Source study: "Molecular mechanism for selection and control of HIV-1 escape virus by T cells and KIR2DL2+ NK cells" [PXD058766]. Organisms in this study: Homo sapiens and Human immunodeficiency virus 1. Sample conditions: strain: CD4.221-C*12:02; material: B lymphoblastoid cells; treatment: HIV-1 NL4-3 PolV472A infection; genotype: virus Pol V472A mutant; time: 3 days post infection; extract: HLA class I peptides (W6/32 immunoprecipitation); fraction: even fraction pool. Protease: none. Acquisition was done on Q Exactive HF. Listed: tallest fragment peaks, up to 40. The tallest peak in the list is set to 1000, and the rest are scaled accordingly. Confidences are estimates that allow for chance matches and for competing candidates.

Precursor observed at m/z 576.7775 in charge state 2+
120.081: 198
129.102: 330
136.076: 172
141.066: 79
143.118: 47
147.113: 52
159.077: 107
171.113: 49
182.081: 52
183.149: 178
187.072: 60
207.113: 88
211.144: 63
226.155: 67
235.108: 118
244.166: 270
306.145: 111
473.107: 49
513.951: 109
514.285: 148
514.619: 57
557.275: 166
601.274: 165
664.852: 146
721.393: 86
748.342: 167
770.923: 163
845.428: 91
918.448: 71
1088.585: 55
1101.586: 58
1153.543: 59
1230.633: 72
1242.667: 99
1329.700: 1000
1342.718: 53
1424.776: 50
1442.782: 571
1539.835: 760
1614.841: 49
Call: YAAVFPSNHF
How sure: high
Also possible: none
PTMs: none; Chemical formula: C56H73N13O14; Calculated monoisotopic mass: 1151.5400 Da; Intensity explained: 17%; Cleavages seen: 4 of 9; Measured neutral mass: 1151.540 Da; Residues whose order the peaks leave open: Y1-A2, P6-F10
Labelled peaks: 120.081 is Imm-F, 136.076 is Imm-Y, 207.113 is a2, 235.108 is b2, 306.145 is b3, 601.274 is y5, 748.342 is y6, 918.448 is y8